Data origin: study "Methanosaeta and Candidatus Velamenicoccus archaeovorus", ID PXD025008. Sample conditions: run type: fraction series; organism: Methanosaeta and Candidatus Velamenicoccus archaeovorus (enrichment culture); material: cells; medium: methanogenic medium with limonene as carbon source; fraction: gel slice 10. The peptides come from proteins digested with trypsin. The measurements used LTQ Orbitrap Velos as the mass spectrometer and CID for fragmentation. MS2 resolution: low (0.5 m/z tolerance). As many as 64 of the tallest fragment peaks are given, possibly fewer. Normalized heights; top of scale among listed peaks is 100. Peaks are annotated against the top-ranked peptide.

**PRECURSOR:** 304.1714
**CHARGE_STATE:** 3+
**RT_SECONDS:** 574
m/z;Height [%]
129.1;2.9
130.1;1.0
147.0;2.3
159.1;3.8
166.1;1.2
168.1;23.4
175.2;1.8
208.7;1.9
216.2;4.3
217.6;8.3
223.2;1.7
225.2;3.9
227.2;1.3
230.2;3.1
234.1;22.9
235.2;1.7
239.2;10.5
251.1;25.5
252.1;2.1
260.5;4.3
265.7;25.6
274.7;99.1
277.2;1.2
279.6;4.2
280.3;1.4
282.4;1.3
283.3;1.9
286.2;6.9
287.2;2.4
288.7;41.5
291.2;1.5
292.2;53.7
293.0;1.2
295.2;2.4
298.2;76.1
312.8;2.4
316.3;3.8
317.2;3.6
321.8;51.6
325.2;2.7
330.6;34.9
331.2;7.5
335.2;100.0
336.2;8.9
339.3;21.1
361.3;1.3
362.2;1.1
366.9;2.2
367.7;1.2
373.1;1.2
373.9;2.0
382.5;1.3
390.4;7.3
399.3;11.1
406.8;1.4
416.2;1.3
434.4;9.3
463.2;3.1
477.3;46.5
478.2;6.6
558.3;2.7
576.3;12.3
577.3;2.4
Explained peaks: y3 at 335.2, precursor-H2O+++ at 298.2, b4 at 477.3, b5++ at 288.7, y6++ at 330.6, b2 at 251.1, y3++ at 168.1, y2 at 234.1, b6++ at 339.3, b5 at 576.3, y7++ at 399.3, b4++ at 239.2, y4 at 434.4, y4++ at 217.6, b4 iso1 at 478.2, y2-H2O at 216.2, y1-H2O at 129.1, b5-H2O at 558.3, b5 iso1 at 577.3, y1 at 147.0
Putative peptide: LHPEVTSK (confident)
Mods: none
Elemental formula: C40H67N11O13
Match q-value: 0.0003
Order not shown by the fragments: P3-E4